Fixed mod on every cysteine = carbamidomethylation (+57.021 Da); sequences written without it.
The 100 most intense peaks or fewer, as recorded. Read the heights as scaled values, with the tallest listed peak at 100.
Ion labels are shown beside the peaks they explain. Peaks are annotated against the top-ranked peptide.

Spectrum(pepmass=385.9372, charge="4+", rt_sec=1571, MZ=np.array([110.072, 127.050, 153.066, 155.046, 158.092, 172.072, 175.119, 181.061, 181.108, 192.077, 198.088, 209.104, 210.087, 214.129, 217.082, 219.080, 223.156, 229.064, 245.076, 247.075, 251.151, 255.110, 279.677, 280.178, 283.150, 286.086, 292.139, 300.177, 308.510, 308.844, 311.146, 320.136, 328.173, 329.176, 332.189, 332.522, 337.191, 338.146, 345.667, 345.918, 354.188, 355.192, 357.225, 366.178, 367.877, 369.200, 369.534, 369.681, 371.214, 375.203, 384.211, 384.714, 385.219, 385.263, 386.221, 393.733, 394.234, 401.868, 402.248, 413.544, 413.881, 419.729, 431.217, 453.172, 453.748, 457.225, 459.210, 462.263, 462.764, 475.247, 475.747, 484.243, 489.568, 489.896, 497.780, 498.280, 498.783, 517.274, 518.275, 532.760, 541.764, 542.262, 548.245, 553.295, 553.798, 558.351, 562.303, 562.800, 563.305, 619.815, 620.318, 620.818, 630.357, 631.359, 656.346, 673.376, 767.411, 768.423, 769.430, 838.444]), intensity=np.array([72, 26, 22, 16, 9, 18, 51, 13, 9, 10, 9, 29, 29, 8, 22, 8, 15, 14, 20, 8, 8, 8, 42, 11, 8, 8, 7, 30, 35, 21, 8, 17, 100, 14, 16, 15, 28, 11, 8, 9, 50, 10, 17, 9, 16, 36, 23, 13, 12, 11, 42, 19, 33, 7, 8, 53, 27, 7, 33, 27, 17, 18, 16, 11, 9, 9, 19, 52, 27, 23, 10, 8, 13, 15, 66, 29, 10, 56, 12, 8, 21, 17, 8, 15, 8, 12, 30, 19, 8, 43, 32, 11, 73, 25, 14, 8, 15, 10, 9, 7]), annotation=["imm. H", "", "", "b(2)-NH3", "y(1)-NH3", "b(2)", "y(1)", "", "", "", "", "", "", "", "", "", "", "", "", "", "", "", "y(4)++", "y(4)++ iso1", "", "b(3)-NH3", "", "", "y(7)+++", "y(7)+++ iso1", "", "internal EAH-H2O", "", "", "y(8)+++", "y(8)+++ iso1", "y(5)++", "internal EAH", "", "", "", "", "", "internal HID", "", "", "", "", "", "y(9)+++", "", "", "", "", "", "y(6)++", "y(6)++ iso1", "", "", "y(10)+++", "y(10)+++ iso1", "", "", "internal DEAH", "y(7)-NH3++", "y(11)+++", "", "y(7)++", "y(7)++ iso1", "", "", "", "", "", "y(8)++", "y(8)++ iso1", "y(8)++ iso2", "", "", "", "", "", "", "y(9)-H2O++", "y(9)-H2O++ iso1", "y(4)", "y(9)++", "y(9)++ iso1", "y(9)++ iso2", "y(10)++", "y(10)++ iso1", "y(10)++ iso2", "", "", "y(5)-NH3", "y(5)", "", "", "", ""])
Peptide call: GNMDEAHIDQVRR (confidence 98%)
Modified residues: none; Molecular formula: C61H101N23O22S; Monoisotopic mass: 1539.7212 Da; Protein's organism: Homo sapiens; Neutral mass: 1539.720 Da

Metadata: The sample was sourced from Homo sapiens. Enzyme: trypsin. Tandem mass spectra were obtained by HCD.